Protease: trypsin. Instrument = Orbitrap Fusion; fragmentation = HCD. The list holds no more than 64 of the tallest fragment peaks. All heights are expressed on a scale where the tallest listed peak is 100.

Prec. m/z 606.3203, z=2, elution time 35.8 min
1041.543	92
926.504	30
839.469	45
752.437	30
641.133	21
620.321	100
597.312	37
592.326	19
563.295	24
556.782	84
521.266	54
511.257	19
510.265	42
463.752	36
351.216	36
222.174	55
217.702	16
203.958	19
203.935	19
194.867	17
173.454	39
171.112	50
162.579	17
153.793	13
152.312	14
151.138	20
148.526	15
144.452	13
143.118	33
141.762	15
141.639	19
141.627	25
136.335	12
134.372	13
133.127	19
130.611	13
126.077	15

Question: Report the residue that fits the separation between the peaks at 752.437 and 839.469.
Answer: gap=87.032; residue=serine (S); residue mass=87.032

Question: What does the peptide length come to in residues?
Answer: Residue count: 12.

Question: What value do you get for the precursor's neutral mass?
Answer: Mass (neutral) 1210.626 Da, computed as (m/z − 1.00728) × 2.

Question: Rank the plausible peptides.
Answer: VADSSK(+4)GPDEAK(+4) 99%

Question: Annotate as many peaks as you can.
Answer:
y1	151.138
y2	222.174
y3	351.216
y5	563.295
y6	620.321
y7	752.437
y8	839.469
y9	926.504
y9^2+	463.752
y10^2+	521.266
y11^2+	556.782
b2	171.112
b6	592.326
y1-H2O	133.127
a2	143.118
precursor-H2O^2+	597.312